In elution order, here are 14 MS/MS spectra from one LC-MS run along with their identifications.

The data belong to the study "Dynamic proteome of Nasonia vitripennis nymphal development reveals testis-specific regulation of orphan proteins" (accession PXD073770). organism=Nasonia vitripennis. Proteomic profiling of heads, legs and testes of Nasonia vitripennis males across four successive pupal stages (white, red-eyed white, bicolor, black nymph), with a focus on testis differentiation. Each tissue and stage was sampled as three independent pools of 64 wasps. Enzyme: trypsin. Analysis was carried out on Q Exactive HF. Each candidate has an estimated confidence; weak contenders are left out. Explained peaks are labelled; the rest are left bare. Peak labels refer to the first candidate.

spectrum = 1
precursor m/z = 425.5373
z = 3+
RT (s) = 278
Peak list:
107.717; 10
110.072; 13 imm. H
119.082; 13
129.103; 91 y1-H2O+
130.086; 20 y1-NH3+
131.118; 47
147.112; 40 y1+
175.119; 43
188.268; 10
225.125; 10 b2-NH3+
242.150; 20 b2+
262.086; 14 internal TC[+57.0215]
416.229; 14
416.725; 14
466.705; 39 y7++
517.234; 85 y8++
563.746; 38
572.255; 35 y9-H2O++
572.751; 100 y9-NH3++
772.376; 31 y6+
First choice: LQTC[+57.0215]AEHC[+57.0215]KK [probable, 90%]

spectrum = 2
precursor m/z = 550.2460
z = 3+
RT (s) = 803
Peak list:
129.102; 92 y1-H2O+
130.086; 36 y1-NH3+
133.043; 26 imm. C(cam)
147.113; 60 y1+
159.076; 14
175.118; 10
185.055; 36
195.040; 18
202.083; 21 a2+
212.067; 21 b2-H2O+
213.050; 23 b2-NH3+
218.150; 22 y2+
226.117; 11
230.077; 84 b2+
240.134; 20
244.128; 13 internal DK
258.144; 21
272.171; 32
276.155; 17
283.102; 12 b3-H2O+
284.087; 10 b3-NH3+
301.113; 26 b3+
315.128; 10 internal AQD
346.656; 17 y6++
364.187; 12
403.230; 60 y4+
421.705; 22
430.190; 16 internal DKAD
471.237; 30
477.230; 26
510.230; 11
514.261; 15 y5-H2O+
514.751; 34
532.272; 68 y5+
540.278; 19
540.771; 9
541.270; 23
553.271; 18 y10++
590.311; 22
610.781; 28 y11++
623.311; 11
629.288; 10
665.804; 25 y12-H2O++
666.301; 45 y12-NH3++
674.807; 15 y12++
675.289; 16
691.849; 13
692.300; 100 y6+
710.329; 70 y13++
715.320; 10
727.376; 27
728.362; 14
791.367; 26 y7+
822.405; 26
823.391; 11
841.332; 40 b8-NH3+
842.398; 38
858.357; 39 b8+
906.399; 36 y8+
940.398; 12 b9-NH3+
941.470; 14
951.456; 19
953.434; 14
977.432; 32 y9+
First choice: DNAQDKADVC[+57.0215]EGQAK [secure, 99%]
Looks chimeric with: ASVDHLSNEK (2+, m/z 550.27): 159.076 is b2+; 258.144 is b3+; 276.155 is y2+; 477.230 is y4+; 510.230 is b5+; 590.311 is y5+; 623.311 is b6+; 727.376 is y6+; 842.398 is y7+; 941.470 is y8+; 953.434 is b9+

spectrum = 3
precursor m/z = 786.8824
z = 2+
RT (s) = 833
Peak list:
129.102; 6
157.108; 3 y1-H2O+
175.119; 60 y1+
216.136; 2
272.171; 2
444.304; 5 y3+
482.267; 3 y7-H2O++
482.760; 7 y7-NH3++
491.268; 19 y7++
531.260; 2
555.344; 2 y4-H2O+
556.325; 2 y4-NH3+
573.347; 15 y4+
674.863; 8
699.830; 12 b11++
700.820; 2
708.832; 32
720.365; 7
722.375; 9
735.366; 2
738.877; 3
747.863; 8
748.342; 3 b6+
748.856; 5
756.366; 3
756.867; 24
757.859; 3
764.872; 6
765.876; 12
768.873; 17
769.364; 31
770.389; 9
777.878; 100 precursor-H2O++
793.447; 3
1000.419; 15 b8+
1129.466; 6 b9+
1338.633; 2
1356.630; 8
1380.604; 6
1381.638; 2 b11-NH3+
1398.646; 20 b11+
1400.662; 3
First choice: TNFNDRHDEIRR [probable, 90%]

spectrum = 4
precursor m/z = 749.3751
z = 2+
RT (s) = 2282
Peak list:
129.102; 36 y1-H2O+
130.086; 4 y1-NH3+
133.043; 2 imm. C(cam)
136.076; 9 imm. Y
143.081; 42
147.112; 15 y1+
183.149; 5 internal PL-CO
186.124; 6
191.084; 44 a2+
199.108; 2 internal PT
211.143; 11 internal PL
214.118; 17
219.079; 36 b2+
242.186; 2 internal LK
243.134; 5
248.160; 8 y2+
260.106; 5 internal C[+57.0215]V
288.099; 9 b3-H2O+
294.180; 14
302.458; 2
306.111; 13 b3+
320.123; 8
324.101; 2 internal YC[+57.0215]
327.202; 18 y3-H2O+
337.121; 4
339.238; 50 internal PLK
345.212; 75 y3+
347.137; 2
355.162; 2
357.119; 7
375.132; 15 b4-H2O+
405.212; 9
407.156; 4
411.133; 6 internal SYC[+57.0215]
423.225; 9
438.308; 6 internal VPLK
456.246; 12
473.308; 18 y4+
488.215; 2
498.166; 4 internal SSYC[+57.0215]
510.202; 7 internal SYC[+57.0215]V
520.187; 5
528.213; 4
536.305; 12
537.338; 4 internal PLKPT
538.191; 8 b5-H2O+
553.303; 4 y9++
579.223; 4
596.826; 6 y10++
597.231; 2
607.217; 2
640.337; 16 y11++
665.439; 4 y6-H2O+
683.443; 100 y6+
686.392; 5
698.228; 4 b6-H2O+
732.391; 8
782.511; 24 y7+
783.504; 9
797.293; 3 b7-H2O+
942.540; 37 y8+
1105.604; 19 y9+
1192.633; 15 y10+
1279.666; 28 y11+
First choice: SMSSYC[+57.0215]VPLKPTK [secure, 99%]

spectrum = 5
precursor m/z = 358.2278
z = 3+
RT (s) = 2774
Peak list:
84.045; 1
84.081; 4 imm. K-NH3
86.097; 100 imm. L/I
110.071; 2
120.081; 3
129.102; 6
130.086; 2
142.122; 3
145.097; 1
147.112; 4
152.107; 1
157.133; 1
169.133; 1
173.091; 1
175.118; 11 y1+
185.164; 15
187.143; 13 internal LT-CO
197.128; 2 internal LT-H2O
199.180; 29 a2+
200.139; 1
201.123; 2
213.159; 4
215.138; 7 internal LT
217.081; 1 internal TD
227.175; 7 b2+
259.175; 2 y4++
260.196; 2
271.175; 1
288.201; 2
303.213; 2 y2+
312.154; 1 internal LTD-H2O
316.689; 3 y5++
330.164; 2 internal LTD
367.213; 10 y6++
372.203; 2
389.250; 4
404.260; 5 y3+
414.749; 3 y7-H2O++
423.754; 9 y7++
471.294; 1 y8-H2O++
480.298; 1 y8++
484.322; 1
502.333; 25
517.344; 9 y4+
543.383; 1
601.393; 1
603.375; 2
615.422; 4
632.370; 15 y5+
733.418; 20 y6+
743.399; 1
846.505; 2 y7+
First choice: IILTDLTKR [secure, 99%]

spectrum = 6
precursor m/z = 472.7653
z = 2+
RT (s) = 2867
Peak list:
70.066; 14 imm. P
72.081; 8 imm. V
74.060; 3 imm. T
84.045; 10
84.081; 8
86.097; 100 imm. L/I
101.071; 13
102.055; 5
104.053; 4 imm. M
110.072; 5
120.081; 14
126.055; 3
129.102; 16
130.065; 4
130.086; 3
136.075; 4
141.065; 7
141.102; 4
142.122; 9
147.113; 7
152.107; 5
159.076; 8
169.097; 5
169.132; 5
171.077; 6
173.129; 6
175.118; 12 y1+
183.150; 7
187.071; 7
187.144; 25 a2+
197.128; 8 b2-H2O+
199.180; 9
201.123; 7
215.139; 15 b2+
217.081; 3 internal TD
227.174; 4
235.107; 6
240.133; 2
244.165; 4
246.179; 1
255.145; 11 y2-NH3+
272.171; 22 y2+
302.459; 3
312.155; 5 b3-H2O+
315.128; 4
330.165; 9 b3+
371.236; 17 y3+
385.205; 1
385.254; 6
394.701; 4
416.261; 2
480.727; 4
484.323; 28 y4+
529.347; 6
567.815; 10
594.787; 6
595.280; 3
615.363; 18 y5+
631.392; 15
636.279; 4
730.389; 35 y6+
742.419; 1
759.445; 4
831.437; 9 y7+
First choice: LTDMIVPR [secure, 99%]
Looks chimeric with: GEQFVIPR (2+, m/z 473.26): 187.071 is b2+; 315.128 is b3+; 385.254 is y3+; 631.392 is y5+; 759.445 is y6+

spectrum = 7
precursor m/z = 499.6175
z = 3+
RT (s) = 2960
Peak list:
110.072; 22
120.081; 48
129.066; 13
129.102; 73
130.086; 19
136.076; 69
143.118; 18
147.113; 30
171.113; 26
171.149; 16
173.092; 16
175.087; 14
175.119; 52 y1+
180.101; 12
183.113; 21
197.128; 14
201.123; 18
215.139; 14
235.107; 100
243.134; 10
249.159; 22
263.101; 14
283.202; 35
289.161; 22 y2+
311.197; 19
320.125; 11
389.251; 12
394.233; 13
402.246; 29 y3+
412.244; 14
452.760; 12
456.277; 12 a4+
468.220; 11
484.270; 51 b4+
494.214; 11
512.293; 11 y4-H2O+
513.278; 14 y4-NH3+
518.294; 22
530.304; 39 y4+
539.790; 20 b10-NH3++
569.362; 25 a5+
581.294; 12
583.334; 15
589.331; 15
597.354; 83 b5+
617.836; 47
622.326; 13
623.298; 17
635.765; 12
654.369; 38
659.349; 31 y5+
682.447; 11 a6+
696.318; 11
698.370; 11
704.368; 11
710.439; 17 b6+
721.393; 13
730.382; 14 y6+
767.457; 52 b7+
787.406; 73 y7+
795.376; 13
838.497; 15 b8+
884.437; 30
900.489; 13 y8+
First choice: RPMVILGAEQLNR [secure, 99%]

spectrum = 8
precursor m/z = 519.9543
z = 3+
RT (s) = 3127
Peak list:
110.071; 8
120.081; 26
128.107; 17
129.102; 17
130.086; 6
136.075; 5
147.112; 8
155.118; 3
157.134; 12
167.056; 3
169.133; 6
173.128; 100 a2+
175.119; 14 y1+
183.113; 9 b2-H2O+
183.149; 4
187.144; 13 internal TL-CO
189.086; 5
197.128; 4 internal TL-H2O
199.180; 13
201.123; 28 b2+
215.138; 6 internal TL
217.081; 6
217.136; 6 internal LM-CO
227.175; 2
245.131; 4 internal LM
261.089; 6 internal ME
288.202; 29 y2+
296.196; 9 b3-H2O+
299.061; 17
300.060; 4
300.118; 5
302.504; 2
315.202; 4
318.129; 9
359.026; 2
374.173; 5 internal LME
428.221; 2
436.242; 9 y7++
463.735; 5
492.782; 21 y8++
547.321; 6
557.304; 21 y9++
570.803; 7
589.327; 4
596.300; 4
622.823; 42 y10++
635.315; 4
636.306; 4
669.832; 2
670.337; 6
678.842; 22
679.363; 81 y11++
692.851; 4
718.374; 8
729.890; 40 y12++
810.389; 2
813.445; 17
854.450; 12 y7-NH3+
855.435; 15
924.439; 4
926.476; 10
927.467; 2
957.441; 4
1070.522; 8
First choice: VTLMEIPSRNEIR [secure, 99%]

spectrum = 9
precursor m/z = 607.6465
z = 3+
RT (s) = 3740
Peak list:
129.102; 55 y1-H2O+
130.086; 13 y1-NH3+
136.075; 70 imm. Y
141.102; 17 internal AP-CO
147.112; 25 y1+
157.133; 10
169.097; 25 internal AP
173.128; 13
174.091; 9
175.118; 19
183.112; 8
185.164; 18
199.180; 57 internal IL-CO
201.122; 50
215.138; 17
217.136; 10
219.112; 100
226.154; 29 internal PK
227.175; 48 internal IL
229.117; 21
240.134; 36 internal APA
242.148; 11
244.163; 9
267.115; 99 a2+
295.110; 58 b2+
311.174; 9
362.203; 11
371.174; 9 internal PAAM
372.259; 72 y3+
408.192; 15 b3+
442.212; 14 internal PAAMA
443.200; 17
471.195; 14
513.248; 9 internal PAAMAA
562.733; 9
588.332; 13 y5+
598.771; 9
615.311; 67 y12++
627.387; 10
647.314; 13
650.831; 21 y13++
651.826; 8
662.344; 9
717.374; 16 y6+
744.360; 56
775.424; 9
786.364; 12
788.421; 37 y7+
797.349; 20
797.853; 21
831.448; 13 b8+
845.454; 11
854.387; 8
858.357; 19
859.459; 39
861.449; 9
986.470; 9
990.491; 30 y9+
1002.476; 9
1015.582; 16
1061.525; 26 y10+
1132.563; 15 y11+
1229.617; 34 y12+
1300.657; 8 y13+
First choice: YMILAPAAMAAETDPKK [secure, 99%]

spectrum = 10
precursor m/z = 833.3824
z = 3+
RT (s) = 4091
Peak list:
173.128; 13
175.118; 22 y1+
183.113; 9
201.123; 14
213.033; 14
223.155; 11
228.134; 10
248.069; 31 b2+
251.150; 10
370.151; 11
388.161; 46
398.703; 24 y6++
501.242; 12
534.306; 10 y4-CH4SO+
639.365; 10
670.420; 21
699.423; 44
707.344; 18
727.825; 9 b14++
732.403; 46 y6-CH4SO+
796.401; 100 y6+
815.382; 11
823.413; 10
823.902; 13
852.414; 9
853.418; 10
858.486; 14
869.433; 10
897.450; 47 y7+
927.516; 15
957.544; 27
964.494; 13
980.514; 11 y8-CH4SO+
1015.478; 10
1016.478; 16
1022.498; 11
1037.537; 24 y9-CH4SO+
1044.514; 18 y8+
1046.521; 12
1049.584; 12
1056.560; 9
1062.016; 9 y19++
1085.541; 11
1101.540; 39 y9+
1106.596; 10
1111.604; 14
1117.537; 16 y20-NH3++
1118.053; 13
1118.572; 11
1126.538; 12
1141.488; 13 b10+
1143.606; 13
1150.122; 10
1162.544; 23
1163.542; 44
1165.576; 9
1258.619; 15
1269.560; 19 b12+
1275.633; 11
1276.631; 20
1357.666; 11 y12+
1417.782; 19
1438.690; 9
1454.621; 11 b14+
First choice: SC[+57.0215]QTDGLHLEGAQGFTPTM[+15.9949]YIR [probable, 90%]

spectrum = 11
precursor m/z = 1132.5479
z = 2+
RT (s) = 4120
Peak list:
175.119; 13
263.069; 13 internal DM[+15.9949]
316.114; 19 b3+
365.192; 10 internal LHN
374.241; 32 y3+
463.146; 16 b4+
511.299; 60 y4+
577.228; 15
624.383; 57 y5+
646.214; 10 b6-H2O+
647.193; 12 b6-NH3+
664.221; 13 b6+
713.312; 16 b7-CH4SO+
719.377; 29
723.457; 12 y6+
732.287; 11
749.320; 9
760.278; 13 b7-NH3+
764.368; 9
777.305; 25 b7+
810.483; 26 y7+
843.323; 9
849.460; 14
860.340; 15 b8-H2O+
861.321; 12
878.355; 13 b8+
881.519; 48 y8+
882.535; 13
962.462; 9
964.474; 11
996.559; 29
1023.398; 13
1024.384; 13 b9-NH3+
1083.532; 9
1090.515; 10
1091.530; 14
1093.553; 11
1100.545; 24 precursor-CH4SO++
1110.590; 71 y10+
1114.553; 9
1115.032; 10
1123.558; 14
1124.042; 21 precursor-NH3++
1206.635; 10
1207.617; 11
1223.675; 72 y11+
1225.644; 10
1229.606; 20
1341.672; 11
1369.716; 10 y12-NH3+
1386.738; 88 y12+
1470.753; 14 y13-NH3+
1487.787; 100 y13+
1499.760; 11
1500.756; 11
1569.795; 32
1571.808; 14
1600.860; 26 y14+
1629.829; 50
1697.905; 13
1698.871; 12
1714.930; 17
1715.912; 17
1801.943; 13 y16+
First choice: AEDM[+15.9949]SNLTYLNDASVLHNLK [secure, 99%]

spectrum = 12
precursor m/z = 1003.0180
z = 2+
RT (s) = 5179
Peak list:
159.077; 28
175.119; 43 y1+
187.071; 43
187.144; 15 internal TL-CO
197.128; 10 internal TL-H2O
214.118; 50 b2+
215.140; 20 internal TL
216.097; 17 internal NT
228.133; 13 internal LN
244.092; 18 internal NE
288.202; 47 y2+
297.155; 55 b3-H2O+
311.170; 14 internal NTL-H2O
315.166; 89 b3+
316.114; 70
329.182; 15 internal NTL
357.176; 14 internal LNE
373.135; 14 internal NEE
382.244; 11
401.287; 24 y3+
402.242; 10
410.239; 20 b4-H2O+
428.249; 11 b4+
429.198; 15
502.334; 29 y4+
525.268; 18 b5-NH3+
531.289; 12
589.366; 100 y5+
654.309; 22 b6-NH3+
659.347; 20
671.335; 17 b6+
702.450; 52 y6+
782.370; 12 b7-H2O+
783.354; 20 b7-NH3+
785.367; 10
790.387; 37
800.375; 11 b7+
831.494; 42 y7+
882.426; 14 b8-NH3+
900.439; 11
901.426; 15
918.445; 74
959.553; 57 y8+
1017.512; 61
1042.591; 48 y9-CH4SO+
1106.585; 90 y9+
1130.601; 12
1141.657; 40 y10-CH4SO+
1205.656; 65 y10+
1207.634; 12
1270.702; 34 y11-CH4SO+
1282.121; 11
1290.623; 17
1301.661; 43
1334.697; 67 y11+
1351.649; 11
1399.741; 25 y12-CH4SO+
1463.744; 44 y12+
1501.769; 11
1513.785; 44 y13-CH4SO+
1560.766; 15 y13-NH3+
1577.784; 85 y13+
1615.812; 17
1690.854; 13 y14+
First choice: VNTLNEEVM[+15.9949]QEISTILR [secure, 99%]
Looks chimeric with: DAEIENLDNELHNSIGNLVQMQENLR (3+, m/z 1003.49): 187.071 is b2+; 316.114 is b3+; 429.198 is b4+; 531.289 is y4+; 659.347 is y5+; 785.367 is b7+; 790.387 is y6+; 918.445 is y7+; 1017.512 is y8+; 1130.601 is y9+; 1301.661 is y11+; 1501.769 is y13+; 1615.812 is y14+

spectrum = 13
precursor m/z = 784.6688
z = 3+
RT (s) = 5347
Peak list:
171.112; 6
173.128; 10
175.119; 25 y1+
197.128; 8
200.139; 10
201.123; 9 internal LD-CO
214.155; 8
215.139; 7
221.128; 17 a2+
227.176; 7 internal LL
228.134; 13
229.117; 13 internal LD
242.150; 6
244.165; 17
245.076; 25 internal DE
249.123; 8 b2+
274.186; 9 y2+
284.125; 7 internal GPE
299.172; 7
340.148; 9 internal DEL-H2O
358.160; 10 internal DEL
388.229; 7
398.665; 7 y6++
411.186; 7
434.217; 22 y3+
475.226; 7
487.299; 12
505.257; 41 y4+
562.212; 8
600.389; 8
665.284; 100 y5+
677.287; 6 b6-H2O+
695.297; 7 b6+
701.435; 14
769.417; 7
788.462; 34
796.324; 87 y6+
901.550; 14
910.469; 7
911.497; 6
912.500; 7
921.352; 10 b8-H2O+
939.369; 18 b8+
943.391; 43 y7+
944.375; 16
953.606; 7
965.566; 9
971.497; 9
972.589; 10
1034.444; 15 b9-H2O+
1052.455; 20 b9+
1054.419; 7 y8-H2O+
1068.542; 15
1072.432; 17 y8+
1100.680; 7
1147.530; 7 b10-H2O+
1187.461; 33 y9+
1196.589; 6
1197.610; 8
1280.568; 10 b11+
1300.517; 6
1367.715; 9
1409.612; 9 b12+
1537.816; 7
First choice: TFGPEYDELLDEFMC[+57.0215]AC[+57.0215]VR [secure, 99%]

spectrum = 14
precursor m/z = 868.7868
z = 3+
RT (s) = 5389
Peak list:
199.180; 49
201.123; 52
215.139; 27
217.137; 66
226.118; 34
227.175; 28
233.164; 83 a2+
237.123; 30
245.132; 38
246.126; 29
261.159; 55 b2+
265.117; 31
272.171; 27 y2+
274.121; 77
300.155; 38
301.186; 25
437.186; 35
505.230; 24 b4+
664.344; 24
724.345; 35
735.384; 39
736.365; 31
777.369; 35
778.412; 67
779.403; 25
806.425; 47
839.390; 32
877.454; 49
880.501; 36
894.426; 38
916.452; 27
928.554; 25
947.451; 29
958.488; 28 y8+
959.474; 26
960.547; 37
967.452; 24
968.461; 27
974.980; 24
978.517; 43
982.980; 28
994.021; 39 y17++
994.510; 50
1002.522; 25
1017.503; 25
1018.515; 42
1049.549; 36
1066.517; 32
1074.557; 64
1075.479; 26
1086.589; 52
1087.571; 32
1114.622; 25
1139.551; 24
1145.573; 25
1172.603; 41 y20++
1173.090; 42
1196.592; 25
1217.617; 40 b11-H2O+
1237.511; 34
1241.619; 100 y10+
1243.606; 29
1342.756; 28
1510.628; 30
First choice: FLEDIATAQVFKPWEISDEIPR [probable, 90%]